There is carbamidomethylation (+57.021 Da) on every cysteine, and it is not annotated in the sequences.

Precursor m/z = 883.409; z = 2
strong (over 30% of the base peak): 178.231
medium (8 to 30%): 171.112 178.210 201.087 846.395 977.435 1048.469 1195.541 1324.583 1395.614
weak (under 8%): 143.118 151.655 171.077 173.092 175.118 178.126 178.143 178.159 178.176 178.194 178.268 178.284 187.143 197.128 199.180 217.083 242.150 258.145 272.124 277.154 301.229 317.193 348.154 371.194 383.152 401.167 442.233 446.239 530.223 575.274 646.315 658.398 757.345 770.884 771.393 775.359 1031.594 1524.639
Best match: AVAEAEFAMAEAEEAAR
Confidence in the match: very high, 99%
Also possible: -
Modified residues: none
Chemical formula: C74H116N20O28S
Calculated monoisotopic mass: 1764.7989 Da
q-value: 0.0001
Source protein: Telomere repeat-binding factor 3 (TRB3, Q9M2X3)
Residues: 247-263
Species: Arabidopsis thaliana
Measured neutral mass: 1764.803 Da
Stretches of unproven order: A1-V2
Fragment annotation:
y10 1048.469
y11 1195.541
y9 977.435
y8 846.395
y12 1324.583
y13 1395.614
internal AE 201.087
b2 171.112
internal AEA 272.124
y6 646.315
b3 242.150
y1 175.118
y7 775.359
b4 371.194
a2 143.118
internal AEF 348.154
internal AEAE 401.167
y3 317.193
b5 442.233
y4 446.239
y5 575.274
y7-H2O 757.345
internal AE-CO 173.092

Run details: The sample was sourced from Arabidopsis thaliana. The study asks whether the Arabidopsis histone chaperone ASF1 works with the HIRA (H3.3) or CAF-1 (H3.1) deposition pathway. Immunoprecipitation-mass spectrometry of tagged ASF1A and ASF1B from inflorescences identified interacting proteins, alongside genetic, chromatin and transcriptomic analyses of asf1 mutants. Recorded for this sample: strain: Col-0; method: IP-MS, 140 min gradient, Orbitrap. Proteins were cut into peptides with trypsin. Fragmentation used: HCD.